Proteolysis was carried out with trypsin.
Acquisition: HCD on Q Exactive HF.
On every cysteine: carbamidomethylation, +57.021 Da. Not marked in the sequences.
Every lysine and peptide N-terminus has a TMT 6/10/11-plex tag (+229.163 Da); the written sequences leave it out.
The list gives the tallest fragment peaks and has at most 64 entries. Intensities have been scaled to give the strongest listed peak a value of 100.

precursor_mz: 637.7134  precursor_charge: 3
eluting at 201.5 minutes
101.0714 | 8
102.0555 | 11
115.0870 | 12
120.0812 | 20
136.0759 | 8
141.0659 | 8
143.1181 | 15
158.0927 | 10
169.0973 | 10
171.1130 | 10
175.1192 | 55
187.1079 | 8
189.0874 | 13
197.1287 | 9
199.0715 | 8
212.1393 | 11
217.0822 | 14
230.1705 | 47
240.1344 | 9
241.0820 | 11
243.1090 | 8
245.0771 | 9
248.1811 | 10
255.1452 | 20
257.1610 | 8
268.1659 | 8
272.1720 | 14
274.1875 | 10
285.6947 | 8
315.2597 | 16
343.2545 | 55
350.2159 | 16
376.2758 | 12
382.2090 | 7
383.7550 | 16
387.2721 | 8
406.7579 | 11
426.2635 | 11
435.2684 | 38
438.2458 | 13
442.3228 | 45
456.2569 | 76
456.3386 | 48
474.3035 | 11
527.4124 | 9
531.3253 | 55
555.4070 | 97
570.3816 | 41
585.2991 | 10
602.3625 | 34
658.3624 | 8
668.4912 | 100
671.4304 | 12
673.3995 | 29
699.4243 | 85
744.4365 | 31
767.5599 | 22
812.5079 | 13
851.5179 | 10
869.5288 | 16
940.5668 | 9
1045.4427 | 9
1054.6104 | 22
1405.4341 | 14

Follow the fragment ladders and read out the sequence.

The uncharged mass of the precursor at m/z 637.7134 (3+) is 1910.118 Da.

The y series goes from the C-terminus, and its starting value is water plus a proton (19.018):
y1 175.1192: +156.1014 = R
y2 274.1875: +99.0683 = V
y3 387.2721: +113.0846 = L/I
y4 474.3035: +87.0314 = S
y5 531.3253: +57.0218 = G
y6 602.3625: +71.0372 = A
y7 673.3995: +71.0370 = A
y8 744.4365: +71.0370 = A
Remainder from the last y ion to MH+: 1166.69 = a gap, left open

b series, read from the N-terminus, beginning at a proton (1.007):
b1 343.2545: +342.2472 = L/I with the terminal +229.16
b2 442.3228: +99.0683 = V
b3 570.3816: +128.0588 = Q
b4 699.4243: +129.0427 = E
b5 812.5079: +113.0836 = L/I
b6 869.5288: +57.0209 = G
b7 940.5668: +71.0380 = A
b? 1054.6104: +114.0436 = tentatively N, or G + G

Given the precursor mass, the b ion at 1054.6104 and the y ion at 744.4365 break bonds that are 113.09 apart: L/I

These singly charged ions give only part of the sequence: LVQELGA<gap 114.0436>LAAAGSLVR. Each L may be isoleucine.

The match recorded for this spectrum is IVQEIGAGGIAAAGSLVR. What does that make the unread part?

114.0436 Da is GG, whose residues add up to 114.043.
Its calculated mass is 1910.115 Da, and the precursor gives 1910.118.

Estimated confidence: 99%
Fragment assignments:
175.1192	y1 +R
274.1875	y2 +V
387.2721	y3 +L
474.3035	y4 +S
531.3253	y5 +G
602.3625	y6 +A
673.3995	y7 +A
744.4365	y8 +A
343.2545	b1 +I
442.3228	b2 +V
570.3816	b3 +Q
699.4243	b4 +E
812.5079	b5 +I
869.5288	b6 +G
940.5668	b7 +A
1054.6104	b9 +GG
158.0927	y1-17
257.1610	y2-17
851.5179	b6-18
315.2597	a1
671.4304	a4
143.1181	internal-IG-28
171.1130	internal-IG
243.1090	internal-GAGG
101.0714	immonium Q
102.0555	immonium E
230.1705	intact tag